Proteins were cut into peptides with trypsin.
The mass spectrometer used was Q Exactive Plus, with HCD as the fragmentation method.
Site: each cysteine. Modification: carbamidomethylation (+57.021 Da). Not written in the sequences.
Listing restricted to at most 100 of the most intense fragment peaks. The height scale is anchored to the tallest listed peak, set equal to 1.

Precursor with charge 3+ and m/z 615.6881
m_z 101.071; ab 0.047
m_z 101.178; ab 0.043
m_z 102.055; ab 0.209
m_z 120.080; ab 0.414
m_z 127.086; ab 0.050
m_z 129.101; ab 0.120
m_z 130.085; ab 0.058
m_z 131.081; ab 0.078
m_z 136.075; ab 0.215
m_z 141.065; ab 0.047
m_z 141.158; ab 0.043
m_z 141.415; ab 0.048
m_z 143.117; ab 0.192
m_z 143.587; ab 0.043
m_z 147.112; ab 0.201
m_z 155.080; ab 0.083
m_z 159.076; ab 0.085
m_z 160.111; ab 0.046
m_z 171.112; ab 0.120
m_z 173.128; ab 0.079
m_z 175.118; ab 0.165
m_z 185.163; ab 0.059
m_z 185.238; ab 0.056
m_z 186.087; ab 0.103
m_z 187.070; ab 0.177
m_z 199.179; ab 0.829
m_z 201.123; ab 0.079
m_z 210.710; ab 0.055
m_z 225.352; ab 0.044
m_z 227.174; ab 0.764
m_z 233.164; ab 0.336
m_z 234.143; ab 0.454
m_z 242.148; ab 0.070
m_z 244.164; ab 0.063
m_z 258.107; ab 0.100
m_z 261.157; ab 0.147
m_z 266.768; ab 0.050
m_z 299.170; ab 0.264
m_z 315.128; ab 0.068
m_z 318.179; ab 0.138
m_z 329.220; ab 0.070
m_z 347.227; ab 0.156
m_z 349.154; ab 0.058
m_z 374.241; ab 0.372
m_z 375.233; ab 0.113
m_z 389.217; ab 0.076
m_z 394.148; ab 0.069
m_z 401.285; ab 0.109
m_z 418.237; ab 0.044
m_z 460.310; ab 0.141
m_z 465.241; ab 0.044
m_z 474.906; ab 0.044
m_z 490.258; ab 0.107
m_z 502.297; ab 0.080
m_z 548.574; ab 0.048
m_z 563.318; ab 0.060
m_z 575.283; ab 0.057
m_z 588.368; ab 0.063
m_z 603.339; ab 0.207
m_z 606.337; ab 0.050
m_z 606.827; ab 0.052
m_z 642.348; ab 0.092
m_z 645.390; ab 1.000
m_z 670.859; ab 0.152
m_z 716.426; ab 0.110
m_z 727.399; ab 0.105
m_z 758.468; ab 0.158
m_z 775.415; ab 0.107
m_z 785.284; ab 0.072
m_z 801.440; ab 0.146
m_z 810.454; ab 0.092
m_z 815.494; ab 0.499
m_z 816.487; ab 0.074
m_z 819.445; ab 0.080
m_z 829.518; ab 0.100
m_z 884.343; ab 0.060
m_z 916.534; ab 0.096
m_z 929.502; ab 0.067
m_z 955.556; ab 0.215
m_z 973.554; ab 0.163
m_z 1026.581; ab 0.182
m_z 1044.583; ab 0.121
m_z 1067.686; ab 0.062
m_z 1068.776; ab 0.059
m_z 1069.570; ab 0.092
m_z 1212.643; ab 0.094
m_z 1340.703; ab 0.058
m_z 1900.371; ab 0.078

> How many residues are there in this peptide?
Residues: 19.

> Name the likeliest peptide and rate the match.
1) ILFLGAGEAGTGIGQLISK [0.99]

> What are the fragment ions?
147.11	y1+
234.14	y2+
347.23	y3+
460.31	y4+
588.37	y5+
645.39	y6+
758.47	y7+
815.49	y8+
916.53	y9+
973.55	y10+
227.17	b2+
374.24	b3+
801.44	b8+
929.50	b10+
129.10	y1-H2O+
130.09	y1-NH3+
329.22	y3-H2O+
955.56	y10-H2O+
1026.58	y11-H2O+
1212.64	y13-H2O+
606.83	y13-H2O++
642.35	y14-H2O++
1340.70	y15-H2O+
670.86	y15-H2O++
727.40	y16-H2O++
1069.57	b12-H2O+
199.18	a2+
131.08	int GT-CO
141.07	int GT-H2O
143.12	int LG-CO
159.08	int GT
171.11	int LG
173.13	int IS-CO
186.09	int GQ
187.07	int GE
201.12	int IS
233.16	int LF-CO
242.15	int QL
258.11	int AGE
261.16	int LF
299.17	int IGQ
315.13	int GAGE
318.18	int FLG
389.22	int FLGA
101.07	immonium Q
102.06	immonium E
120.08	immonium F

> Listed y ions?
y1, y2, y3, y4, y5, y6, y7, y8, y9 and y10.